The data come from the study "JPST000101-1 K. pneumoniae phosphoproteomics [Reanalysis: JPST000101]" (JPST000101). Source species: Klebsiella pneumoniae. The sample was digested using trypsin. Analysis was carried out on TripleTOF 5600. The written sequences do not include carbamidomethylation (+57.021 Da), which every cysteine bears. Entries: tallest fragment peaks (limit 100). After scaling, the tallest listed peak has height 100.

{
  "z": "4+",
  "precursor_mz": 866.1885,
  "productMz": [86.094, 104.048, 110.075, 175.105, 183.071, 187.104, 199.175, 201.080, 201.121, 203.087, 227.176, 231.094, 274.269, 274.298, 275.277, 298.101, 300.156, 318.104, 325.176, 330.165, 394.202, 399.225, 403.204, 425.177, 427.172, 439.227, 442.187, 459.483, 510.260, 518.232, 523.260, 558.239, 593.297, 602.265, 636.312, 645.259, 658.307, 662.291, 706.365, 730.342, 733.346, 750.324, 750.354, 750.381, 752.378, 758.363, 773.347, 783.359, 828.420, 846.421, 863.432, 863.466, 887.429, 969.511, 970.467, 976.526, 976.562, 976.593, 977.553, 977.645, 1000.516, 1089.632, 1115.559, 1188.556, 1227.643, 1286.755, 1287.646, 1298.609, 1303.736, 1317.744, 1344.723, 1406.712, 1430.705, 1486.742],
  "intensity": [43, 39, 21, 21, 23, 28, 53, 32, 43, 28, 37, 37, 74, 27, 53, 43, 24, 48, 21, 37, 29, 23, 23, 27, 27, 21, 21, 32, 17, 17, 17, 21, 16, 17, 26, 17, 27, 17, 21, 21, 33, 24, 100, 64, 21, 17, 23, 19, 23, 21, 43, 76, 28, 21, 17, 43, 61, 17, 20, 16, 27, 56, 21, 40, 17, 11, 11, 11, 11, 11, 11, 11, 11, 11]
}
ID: MADLLDATHGYQLTEVAEEADVLLLNTCSIR, probability 60%
Ion assignments:
mz,ion
86.094,Imm-L/I
203.087,b2
518.232,y4-NH3
636.312,y5
730.342,b7
750.354,y6
846.421,y7-NH3
863.432,y7
976.526,y8
1188.556,b11
1298.609,b12-H2O
1486.742,y13-NH3